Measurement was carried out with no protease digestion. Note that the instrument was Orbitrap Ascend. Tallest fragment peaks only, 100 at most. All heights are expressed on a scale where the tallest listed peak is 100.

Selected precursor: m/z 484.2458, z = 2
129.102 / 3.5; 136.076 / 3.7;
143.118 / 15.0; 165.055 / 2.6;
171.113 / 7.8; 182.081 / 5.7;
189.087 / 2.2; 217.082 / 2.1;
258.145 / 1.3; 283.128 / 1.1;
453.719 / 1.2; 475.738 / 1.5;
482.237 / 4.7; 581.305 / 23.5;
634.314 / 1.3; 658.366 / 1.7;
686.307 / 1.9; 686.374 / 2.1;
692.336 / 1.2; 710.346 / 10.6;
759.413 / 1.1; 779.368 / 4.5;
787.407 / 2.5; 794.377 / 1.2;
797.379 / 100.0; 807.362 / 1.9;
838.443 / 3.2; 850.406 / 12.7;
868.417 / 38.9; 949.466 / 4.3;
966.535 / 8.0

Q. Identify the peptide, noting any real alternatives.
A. {"VASEVRSGY": 0.99}

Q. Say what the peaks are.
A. y7 = 797.379, y8 = 868.417, y5 = 581.305, a2 = 143.118, y8-H2O = 850.406, y6 = 710.346, b2 = 171.113, y1 = 182.081, y4 = 482.237, y7-H2O = 779.368, immonium Y = 136.076, int. SE-CO = 189.087, int. SE = 217.082, b3 = 258.145, y6-H2O = 692.336

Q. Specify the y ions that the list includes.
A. y1, y4, y5, y6, y7 and y8.